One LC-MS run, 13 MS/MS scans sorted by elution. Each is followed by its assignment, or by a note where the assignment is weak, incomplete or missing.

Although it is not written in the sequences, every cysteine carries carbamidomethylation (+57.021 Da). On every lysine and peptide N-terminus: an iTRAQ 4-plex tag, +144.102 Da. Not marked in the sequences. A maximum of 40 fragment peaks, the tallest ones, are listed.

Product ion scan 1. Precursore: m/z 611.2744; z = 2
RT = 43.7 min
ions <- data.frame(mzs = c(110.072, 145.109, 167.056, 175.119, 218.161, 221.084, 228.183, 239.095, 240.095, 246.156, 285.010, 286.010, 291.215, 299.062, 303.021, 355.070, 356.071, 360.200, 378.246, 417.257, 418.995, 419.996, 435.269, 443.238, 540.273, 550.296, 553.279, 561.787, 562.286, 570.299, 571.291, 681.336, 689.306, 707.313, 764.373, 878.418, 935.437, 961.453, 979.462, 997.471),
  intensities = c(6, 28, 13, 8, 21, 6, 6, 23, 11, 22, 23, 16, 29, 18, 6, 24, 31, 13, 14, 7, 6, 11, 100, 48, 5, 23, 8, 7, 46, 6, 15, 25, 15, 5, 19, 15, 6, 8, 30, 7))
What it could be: unknown
Observed mass: 1220.534 Da

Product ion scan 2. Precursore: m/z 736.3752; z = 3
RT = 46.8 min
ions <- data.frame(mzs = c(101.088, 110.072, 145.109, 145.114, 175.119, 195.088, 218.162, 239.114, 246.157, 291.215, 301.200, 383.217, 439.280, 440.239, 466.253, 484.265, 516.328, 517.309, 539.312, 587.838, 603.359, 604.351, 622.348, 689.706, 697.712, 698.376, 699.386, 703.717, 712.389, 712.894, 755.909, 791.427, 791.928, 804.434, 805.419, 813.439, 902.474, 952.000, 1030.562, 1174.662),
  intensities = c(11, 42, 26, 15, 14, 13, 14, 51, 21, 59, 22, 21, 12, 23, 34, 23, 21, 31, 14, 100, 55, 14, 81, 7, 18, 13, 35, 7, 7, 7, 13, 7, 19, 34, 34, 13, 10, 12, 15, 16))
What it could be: no reliable match
Observed mass: 2206.104 Da

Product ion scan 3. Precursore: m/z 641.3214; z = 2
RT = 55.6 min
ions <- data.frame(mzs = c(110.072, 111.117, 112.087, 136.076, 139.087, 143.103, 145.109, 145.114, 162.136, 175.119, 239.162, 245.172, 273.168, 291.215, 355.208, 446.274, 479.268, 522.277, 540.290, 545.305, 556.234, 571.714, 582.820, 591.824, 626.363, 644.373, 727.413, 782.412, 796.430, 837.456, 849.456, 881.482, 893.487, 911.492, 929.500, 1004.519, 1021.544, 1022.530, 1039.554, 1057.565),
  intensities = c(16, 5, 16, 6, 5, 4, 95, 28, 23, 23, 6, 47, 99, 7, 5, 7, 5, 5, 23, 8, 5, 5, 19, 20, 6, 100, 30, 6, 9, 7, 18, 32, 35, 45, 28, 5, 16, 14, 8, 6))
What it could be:
- QPST(+79.97)PTRTAV 0.60
- something unlisted 0.40
Observed mass: 1280.628 Da
Peak identities: 112.087 imm. R-NH3 | 145.109 tag ion | 245.172 a1 | 273.168 b1 | 355.208 PTR internal | 446.274 y4 | 540.290 b4-H3PO4 | 626.363 y6-H2O | 644.373 y6 | 727.413 y7-H3PO4 | 911.492 y9-H3PO4

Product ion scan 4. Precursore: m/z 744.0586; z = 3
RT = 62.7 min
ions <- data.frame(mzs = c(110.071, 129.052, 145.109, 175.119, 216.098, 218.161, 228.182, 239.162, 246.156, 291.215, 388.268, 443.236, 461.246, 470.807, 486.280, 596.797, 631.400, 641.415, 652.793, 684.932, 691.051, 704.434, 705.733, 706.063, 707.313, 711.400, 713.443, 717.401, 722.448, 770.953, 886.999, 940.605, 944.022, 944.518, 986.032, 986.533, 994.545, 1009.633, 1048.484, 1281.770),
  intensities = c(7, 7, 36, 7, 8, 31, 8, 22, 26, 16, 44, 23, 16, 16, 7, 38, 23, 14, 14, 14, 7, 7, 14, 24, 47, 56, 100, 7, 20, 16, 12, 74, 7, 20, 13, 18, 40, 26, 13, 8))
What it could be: none found
Observed mass: 2229.154 Da

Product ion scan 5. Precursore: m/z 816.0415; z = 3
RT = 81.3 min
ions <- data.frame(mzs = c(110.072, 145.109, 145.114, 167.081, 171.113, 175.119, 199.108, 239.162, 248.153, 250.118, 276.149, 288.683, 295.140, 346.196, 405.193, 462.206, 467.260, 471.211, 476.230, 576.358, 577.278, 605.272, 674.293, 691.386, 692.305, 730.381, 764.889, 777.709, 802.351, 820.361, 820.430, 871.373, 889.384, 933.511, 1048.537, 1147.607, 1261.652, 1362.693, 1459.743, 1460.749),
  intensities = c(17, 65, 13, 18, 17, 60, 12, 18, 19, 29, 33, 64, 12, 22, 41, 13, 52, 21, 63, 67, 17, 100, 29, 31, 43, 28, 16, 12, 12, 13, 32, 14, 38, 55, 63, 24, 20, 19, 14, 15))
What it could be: no peptide assigned
Observed mass: 2445.103 Da

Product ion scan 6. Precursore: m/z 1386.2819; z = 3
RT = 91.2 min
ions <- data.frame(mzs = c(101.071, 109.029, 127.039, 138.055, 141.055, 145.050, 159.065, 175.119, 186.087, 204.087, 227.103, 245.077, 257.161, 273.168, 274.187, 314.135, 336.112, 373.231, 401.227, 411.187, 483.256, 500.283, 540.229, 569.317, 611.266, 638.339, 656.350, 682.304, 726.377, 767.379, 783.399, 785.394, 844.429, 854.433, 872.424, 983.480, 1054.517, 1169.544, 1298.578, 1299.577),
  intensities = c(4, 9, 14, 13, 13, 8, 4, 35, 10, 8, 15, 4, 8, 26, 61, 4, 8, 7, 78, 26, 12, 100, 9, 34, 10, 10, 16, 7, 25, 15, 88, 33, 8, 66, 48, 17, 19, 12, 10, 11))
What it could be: unknown
Observed mass: 4155.824 Da

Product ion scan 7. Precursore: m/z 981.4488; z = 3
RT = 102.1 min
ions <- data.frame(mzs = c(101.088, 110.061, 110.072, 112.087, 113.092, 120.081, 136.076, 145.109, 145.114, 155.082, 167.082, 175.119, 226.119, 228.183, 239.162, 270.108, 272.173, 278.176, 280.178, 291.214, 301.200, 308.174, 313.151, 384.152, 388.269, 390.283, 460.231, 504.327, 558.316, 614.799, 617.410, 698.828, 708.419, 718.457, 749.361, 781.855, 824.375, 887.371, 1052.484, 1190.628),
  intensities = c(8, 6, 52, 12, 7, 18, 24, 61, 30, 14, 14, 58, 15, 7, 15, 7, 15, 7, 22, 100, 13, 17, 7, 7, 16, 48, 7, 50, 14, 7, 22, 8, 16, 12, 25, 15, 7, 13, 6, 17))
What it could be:
- YM(+15.99)S(+79.97)FTDKSAEDYNSSNTLNVK 0.40
- YM(+15.99)SFT(+79.97)DKSAEDYNSSNTLNVK 0.20
- YM(+15.99)SFTDKSAEDYNS(+79.97)SNTLNVK 0.05
- YM(+15.99)SFTDKSAEDYNSS(+79.97)NTLNVK 0.05
- something unlisted 0.30
The doubt is over which residue is modified.
Observed mass: 2941.325 Da
Peak identities for the first candidate: 120.081 imm. F | 136.076 imm. Y | 145.109 tag ion | 280.178 a1 | 291.214 y1 | 308.174 b1 | 390.283 y2 | 504.327 y3 | 617.410 y4 | 718.457 y5 | 887.371 b6-H3PO4

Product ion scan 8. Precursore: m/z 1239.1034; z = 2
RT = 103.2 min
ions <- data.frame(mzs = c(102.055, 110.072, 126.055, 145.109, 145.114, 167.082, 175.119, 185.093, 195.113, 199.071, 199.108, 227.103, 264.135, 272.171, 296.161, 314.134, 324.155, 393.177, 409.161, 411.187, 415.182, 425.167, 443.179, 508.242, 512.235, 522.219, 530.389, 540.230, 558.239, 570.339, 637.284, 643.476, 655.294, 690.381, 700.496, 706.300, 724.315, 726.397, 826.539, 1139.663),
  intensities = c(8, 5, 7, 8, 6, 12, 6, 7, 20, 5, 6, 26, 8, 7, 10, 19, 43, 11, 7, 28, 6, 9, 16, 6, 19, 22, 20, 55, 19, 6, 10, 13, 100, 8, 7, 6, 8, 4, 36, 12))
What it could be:
- KLLET(+79.97)EEEAAFPLGGAT(+79.97)PR 0.60
- something unlisted 0.40
Observed mass: 2476.192 Da
Peak identities: 102.055 imm. E | 145.109 tag ion | 175.119 y1 | 272.171 y2 | 530.389 b2 | 643.476 b3

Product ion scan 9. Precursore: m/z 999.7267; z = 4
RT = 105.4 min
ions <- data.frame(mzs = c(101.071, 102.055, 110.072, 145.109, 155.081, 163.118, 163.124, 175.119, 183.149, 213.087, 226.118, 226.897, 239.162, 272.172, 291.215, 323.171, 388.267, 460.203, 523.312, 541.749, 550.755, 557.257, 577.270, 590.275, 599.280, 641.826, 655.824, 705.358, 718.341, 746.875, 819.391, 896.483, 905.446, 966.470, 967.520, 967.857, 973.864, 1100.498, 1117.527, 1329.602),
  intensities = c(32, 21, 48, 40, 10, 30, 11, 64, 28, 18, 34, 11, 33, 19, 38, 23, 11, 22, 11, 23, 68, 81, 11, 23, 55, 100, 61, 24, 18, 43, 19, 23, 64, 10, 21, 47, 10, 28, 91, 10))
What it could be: no reliable match
Observed mass: 3994.878 Da

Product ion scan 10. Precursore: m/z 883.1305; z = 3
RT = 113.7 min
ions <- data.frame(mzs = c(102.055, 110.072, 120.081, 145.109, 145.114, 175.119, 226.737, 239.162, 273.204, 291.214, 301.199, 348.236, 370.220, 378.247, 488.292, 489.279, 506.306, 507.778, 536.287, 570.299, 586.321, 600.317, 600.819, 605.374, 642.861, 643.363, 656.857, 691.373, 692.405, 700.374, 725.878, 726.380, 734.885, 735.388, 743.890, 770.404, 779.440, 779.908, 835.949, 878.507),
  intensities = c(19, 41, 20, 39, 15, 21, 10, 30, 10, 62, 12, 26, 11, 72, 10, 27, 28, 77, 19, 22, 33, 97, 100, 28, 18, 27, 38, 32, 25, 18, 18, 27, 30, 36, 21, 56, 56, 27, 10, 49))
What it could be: none found
Observed mass: 2646.370 Da

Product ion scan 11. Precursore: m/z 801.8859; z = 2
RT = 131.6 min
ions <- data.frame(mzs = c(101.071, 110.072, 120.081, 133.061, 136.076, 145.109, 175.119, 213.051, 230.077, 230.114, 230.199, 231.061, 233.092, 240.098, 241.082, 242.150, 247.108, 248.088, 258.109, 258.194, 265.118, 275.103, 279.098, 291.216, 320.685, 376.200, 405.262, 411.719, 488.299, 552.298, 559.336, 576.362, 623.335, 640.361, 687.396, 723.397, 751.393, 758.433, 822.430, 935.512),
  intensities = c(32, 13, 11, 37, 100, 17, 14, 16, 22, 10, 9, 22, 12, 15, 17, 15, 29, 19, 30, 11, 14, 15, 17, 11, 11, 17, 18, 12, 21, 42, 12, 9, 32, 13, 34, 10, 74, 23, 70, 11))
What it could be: none found
Observed mass: 1601.757 Da

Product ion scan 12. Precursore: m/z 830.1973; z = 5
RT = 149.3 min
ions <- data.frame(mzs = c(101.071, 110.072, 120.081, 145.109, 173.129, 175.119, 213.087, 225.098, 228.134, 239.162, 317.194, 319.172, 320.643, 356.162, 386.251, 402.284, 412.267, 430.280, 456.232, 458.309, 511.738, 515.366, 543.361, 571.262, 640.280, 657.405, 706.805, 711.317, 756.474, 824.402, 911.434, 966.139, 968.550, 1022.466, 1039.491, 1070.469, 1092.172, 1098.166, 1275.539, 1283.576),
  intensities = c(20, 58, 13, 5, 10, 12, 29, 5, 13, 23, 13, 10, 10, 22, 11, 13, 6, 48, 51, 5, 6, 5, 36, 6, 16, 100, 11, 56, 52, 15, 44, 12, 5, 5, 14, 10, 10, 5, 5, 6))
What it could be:
- MTSHPTLPYYLTGAQDGSVRMFEWGHSQQITCFR isolated at M+1 0.35
- something unlisted 0.65
Observed mass: 4145.950 Da (M+1 peak)
Peak identities: 101.071 imm. Q | 110.072 imm. H | 120.081 imm. F | 145.109 tag ion | 175.119 y1 | 511.738 y8-NH3^2 | 824.402 y6 | 1022.466 y8-NH3 | 1039.491 y8

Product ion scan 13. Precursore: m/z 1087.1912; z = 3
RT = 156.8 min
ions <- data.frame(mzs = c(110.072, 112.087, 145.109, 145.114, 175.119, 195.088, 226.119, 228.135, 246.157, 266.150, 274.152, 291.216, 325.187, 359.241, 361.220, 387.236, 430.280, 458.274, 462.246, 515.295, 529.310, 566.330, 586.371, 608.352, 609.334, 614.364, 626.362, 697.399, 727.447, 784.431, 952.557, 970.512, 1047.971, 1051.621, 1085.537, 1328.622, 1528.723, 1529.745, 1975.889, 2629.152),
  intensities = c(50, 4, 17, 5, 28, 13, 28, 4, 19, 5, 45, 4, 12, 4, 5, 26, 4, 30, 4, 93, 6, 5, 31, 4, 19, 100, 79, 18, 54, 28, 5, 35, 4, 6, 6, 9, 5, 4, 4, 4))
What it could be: no confident match
Observed mass: 3258.552 Da

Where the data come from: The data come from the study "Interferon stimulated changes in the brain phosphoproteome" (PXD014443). The biological material was derived from Mus musculus. The study asks how type I interferon (IFN-α) changes protein phosphorylation in the brain. Primary mouse microglia and astrocytes were treated with IFN-α for 0, 5, 15 and 30 min, and cerebella of transgenic GIFN39 mice with brain-targeted IFN-α production were compared with wild-type mice. Conditions were multiplexed with isobaric labels, and peptides were split into phospho-enriched and non-phosphorylated populations with HILIC fractionation. Recorded for this sample: material: primary astrocytes; extract: singly phosphorylated peptides; fraction: 2. The enzyme used for digestion was trypsin. Mass spectrometer used: Q Exactive.